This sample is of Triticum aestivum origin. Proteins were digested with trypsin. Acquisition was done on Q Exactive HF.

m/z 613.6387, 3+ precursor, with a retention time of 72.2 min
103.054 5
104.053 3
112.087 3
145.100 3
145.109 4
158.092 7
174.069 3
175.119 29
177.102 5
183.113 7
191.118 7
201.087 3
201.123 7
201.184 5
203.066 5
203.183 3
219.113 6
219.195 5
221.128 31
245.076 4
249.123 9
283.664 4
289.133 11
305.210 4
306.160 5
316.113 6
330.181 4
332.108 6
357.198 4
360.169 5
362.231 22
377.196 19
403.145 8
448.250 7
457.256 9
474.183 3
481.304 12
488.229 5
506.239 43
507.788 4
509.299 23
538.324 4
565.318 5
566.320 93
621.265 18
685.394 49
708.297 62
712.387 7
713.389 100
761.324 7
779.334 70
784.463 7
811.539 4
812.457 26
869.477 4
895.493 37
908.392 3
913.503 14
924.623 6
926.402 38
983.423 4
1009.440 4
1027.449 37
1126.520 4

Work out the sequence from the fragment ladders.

The uncharged mass of the precursor at m/z 613.6387 (3+) is 1837.894 Da.

We read the y series from the C-terminus, starting from water plus a proton (19.018):
y1 175.119: +156.101 = R
y2 306.160: +131.041 = M
y3 377.196: +71.036 = A
y4 506.239: +129.043 = E
y5 621.265: +115.026 = D
y6 708.297: +87.032 = S
y7 779.334: +71.037 = A
y8 926.402: +147.068 = F
y9 1027.449: +101.047 = T
y10 1126.520: +99.071 = V
Whole peptide (MH+) minus the last y ion: 712.38 = an open gap

b series (read from the N-terminus; start 1.007, a proton):
b1 362.231: +361.224 = G with the terminal +304.21
b2 509.299: +147.068 = F
b3 566.320: +57.021 = G
b4 713.389: +147.069 = F
b5 812.457: +99.068 = V
b6 913.503: +101.046 = T

The matching peptide is [iTRAQ8plex]-GFGFVTFASDEAMR; 1837.898 Da is its calculated mass.

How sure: 0.99
Fragment matches: b4 = 713.389; b3 = 566.320; y7 = 779.334; y6 = 708.297; a4 = 685.394; y4 = 506.239; y8 = 926.402; y9 = 1027.449; b6-H2O = 895.493; TF-CO internal = 221.128; y1 = 175.119; b5 = 812.457; b2 = 509.299; b1 = 362.231; y3 = 377.196; y5 = 621.265; b6 = 913.503; a2 = 481.304; y2-NH3 = 289.133; TF internal = 249.123; ASDE internal = 403.145; a5 = 784.463; FA-CO internal = 191.118; VT internal = 201.123; y7-H2O = 761.324; y1-NH3 = 158.092; VT-H2O internal = 183.113; FA internal = 219.113; DEA internal = 316.113; SDE internal = 332.108; SD internal = 203.066; y2 = 306.160; y4-H2O = 488.229; y3-NH3 = 360.169; DE internal = 245.076; y10 = 1126.520; y9-H2O = 1009.440; a3 = 538.324; tag ion = 305.210; immonium M = 104.053; EA internal = 201.087; immonium R-NH3 = 112.087; y8-H2O = 908.392